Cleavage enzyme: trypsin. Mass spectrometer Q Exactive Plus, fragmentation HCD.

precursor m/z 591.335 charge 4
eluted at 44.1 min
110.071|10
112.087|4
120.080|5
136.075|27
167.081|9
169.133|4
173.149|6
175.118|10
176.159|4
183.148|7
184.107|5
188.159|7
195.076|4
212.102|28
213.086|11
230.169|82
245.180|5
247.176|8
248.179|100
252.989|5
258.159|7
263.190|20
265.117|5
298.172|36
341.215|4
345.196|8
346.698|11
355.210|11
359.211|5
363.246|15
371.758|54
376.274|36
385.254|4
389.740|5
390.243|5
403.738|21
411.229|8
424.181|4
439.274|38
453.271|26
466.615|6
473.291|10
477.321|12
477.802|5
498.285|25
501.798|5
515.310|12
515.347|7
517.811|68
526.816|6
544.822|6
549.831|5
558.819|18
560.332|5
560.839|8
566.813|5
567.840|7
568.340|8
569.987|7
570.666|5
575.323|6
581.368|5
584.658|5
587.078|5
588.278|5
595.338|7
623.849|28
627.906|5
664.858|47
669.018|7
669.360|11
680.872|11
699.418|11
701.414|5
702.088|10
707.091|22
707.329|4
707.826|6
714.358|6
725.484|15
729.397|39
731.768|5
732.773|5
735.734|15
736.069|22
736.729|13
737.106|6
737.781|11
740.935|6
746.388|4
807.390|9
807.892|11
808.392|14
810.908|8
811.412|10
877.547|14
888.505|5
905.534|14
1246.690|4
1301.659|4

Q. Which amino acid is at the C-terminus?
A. Lysine, written K.

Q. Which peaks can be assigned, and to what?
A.
376.274 → y1
371.758 → y4^2+
517.811 → y6^2+
575.323 → y7^2+
1246.690 → y8
623.849 → y8^2+
680.872 → y9^2+
729.397 → y10^2+
359.211 → b1
515.310 → b2
258.159 → b2^2+
355.210 → b4^2+
403.738 → b5^2+
905.534 → b6
453.271 → b6^2+
501.798 → b7^2+
558.819 → b8^2+
664.858 → b10^2+
746.388 → b11^2+
810.908 → b12^2+
515.347 → y2-NH3
725.484 → y4-NH3
363.246 → y4-NH3^2+
566.813 → y7-NH3^2+
498.285 → b2-NH3
595.338 → b3-NH3
298.172 → b3-NH3^2+
346.698 → b4-NH3^2+
888.505 → b6-NH3
587.078 → prec-NH3^4+
184.107 → internal-PN-CO
212.102 → internal-PN
213.086 → internal-PD
424.181 → internal-PNPD
112.087 → imm R-NH3
136.075 → imm Y
230.169 → intact tag
811.412 → b12^2+ M+1

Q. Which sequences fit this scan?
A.
* (tmt)-ERPPPVPNPDYEPIRK(tmt) 0.99

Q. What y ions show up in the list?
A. y1, y4, y6, y7, y8, y9 and y10.

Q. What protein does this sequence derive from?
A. T-cell surface glycoprotein CD3 epsilon chain (Cd3e, P22646), residues 160 to 175.